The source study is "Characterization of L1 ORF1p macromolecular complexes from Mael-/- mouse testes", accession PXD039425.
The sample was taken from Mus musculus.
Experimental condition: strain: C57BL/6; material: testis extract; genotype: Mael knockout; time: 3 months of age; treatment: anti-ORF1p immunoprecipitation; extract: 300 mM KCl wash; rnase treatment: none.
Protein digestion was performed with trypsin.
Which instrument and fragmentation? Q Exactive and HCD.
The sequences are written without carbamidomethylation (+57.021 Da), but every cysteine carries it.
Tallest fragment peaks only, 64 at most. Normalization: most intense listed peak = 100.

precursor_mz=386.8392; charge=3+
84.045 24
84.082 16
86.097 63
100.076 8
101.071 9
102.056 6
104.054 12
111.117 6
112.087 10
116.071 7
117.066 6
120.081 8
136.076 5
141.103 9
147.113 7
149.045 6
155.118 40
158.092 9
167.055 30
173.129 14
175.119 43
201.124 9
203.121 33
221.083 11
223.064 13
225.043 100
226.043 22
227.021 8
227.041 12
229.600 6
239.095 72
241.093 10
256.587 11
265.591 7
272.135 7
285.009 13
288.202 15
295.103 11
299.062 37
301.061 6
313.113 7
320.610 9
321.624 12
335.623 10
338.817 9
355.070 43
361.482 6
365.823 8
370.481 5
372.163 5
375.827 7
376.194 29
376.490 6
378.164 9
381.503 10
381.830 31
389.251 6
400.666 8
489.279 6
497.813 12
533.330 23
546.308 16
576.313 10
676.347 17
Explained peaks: {"Imm-L/I": 86.097, "Imm-R-17": 112.087, "a_2": 117.066, "y_1-17": 158.092, "y_1": 175.119, "y_2-17": 272.135, "y_3": 376.194, "y_7^2": 400.666, "y_4": 489.279, "y_5": 576.313}
Top candidate: SGTIDASISNR with a calcium ion in place of two protons (+37.947 Da); the site is not settled
P(correct): 65%
Competing matches: -